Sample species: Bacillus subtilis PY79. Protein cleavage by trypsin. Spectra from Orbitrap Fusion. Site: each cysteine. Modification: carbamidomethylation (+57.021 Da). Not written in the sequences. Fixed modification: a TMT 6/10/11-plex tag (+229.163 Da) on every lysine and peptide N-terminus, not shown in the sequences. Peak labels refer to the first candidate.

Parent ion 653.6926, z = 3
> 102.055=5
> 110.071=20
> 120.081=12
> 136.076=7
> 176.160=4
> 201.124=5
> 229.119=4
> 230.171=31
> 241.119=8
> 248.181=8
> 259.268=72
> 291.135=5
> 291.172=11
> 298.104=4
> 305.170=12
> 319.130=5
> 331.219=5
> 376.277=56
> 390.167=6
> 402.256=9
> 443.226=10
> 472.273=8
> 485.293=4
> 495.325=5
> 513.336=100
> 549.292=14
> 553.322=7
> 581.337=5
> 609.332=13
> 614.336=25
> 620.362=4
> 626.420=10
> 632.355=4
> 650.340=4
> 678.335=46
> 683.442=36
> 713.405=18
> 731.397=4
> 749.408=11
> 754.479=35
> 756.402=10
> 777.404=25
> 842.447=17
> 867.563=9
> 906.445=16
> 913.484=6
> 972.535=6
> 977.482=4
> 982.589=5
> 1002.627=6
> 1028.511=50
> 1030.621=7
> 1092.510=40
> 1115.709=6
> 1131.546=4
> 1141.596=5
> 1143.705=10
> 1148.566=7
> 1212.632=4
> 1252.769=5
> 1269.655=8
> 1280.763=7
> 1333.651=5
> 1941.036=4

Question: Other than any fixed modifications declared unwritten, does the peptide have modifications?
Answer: Yes, it carries oxidation on M3.

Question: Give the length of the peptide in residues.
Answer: A total of 14 residues.

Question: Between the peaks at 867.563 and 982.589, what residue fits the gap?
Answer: The residue mass of aspartate (D) is 115.027, which matches the gap of 115.026.

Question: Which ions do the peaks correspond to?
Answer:
mz,ion
102.055,immonium E
110.071,immonium H
201.124,int EV-CO
229.119,int EV
230.171,whole tag
331.219,b_1
376.277,y_1
402.256,b_2
485.293,b_3-CH4SO
495.325,y_2-H2O
513.336,y_2
549.292,b_3
614.336,b_4-CH4SO
626.420,y_3
650.340,a_4
678.335,b_4
683.442,y_4
713.405,b_5-CH4SO
749.408,a_5
754.479,y_5
777.404,b_5
842.447,b_6-CH4SO
867.563,y_6
906.445,b_6
913.484,b_7-CH4SO
977.482,b_7
982.589,y_7
1028.511,b_8-CH4SO
1092.510,b_8
1141.596,b_9-CH4SO
1212.632,b_10-CH4SO
1269.655,b_11-CH4SO
1333.651,b_11

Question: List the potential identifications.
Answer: TAM[Oxidation]EVEADIAGIHK
Assignment confidence: 99%

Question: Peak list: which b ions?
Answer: b1, b2, b3, b4, b5, b6, b7, b8 and b11.

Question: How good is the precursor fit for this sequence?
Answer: Error +0.6 ppm vs. calculated m/z 653.6922.

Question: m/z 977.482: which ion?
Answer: That's b_7 at m/z 977.482, in other words the first 7 residues (TAMEVEA), charge 1+.

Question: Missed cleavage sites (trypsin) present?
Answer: No missed cleavages.